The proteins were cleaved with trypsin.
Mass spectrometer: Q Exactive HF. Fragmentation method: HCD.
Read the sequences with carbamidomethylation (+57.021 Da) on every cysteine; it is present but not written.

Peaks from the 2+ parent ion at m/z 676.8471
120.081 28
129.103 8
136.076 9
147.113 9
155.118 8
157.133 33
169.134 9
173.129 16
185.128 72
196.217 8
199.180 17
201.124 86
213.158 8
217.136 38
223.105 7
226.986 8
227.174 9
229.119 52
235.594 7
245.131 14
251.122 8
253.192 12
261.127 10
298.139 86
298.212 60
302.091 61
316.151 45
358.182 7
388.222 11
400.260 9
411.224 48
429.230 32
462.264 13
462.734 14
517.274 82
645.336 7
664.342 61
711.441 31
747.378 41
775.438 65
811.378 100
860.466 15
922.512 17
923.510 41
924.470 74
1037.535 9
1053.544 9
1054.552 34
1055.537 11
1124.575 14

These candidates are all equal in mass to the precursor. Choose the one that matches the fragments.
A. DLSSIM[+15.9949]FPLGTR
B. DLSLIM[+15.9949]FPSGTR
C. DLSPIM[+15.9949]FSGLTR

Option B: DLSLIM[+15.9949]FPSGTR. For the b and y ions, the match counts are 4 for A, 10 for B and 4 for C.

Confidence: 0.99
Annotated peaks: {"y7": 811.378, "a2": 201.124, "b3-H2O": 298.139, "y5": 517.274, "y8": 924.470, "y6": 664.342, "b2": 229.119, "b4-H2O": 411.224, "b3": 316.151, "y7-CH4SO": 747.378, "b4": 429.230, "immonium F": 120.081, "int. LI-CO": 199.180, "y8-CH4SO": 860.466, "int. FP": 245.131, "y10": 1124.575, "y8++": 462.734, "int. IM[+15.9949]": 261.127, "y9": 1037.535, "int. LI": 227.174}